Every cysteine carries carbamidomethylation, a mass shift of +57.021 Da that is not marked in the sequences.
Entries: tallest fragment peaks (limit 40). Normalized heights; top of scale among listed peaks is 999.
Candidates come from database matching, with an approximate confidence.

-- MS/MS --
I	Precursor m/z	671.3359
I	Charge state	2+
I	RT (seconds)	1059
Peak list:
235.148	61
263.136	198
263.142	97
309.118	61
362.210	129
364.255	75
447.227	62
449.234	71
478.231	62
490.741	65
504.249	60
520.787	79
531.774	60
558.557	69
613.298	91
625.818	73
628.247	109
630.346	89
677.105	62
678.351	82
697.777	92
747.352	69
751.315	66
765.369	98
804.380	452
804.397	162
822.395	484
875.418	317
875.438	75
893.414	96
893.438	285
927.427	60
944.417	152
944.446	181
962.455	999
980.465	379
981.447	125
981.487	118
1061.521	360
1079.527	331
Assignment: VYVSAGSSTNQTK
Confidence in the match: 99%
Mods: none
Elemental formula: C56H92N16O22
Mass error: +0.0 ppm
Backbone bonds with an ion: 6 of 12
From protein: Uncharacterized protein (D1632_05015, A0A3M7LFK6)
Measured neutral mass: 1340.657 Da
Order not fixed by the main ion series: V1-Y2, S8-K13
Peak identities:
ion	m/z
y6	678.351
y7 +S	765.369
y8 +G	822.395
y9 +A	893.438
y9++	447.227
y10 +S	980.465
y10++	490.741
y11 +V	1079.527
b2 +VY	263.142
b3 +V	362.210
b4 +S	449.234
y7-H2O	747.352
y8-H2O	804.380
y9-H2O	875.418
y10-H2O	962.455
y11-H2O	1061.521
y12-NH3++	613.298
a2	235.148

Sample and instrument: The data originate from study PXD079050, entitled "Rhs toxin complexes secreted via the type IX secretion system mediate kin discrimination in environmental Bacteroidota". The sample derives from Chryseobacterium nematophagum. The sample: material: culture supernatant (secreted proteins); genotype: wild type; time: overnight culture; extract: TCA precipitation. Proteolysis was carried out with trypsin. The instrument in this experiment was timsTOF HT.